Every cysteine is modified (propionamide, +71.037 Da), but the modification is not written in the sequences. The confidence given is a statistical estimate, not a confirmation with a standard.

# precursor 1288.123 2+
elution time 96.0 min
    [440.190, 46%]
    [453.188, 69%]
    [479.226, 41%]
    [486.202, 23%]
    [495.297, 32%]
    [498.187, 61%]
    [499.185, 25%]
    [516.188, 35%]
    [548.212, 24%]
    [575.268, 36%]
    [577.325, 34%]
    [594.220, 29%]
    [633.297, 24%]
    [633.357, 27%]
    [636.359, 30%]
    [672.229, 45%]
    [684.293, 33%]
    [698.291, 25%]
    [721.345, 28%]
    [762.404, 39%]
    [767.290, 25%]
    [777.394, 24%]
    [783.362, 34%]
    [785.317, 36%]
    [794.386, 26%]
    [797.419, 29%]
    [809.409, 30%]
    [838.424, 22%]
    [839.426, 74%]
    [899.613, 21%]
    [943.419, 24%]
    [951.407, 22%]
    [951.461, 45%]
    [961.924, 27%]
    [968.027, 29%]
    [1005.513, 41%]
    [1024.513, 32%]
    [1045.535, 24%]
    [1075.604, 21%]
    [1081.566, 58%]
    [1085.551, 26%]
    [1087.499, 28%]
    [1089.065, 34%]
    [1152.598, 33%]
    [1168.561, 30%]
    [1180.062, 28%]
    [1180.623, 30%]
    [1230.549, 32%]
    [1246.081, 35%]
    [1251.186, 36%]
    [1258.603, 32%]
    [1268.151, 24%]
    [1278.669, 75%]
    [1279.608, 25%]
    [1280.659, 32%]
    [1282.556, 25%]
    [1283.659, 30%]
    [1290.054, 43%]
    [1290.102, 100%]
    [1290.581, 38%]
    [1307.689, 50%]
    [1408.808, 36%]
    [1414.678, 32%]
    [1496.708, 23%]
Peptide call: [Gln->pyro-Glu]-QISCPDSSEPAVQVQLDFSTLTR - fairly confident
Mods: cyclisation to pyroglutamate on the N-terminus; Molecular formula: C110H175N29O40S; Calculated mass: 2574.2272 Da; Bonds covered: 6 of 22; Protein's organism: Homo sapiens; Measured neutral mass: 2574.231 Da
Peak assignments: 486.202 is b4; 577.325 is y5; 698.291 is b6; 767.290 is b7-H2O; 785.317 is b7; 839.426 is y7; 1045.535 is y19++; 1279.608 is precursor-NH3++; 1307.689 is y11

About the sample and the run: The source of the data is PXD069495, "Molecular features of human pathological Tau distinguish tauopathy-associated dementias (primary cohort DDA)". The sample was prepared from Homo sapiens. The sample: material: cerebral cortex; clinical group: chronic traumatic encephalopathy; extract: sarkosyl-insoluble fraction. The digesting enzyme was trypsin. What were the spectra measured on? timsTOF Pro.